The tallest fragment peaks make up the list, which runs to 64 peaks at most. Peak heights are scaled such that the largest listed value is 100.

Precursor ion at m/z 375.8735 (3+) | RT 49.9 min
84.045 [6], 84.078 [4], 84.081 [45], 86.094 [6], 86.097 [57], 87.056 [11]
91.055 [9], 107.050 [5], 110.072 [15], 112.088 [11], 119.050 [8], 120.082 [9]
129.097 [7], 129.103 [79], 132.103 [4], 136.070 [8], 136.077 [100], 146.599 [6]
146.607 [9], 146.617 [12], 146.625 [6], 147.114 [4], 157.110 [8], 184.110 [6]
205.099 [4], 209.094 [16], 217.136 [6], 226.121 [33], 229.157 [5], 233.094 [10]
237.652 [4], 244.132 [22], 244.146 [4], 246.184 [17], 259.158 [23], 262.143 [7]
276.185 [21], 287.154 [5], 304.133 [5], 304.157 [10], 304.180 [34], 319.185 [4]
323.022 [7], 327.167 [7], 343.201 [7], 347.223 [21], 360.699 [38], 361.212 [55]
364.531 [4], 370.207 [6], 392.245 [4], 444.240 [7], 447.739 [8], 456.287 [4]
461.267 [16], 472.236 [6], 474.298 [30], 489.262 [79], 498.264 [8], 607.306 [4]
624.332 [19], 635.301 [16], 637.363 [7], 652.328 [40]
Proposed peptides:
  RFANYIDKV, 0.99
Modifications: none
Elemental formula: C52H80N14O14
Monoisotopic mass: 1124.5978 Da
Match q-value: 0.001
Organism: Homo sapiens
Observed mass: 1124.599 Da
Stretches of unproven order: R1-F2, A3-N4, K8-V9
Labelled peaks: 84.081 (imm K-NH3) | 86.097 (imm L/I) | 87.056 (imm N) | 112.088 (imm R-NH3) | 120.082 (imm F) | 136.077 (imm Y) | 229.157 (y2-NH3) | 237.652 (y4++) | 244.132 (DK internal) | 246.184 (y2) | 276.185 (a2) | 287.154 (b2-NH3) | 304.180 (b2) | 319.185 (y5++) | 343.201 (y3-H2O) | 347.223 (a3) | 361.212 (y3) | 456.287 (y4-H2O) | 461.267 (a4) | 472.236 (b4-NH3) | 474.298 (y4) | 489.262 (b4) | 624.332 (a5) | 635.301 (b5-NH3) | 637.363 (y5) | 652.328 (b5)

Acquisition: The sample originates from Homo sapiens. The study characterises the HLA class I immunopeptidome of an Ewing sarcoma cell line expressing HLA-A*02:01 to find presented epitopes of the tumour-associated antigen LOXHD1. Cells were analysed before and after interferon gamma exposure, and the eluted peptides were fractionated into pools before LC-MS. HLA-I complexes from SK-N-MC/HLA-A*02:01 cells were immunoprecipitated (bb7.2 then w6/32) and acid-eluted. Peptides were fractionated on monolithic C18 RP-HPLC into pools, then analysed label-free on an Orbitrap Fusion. Note that the peptides were measured with no protease digestion. Fragment spectra were generated by HCD and measured on Orbitrap Fusion.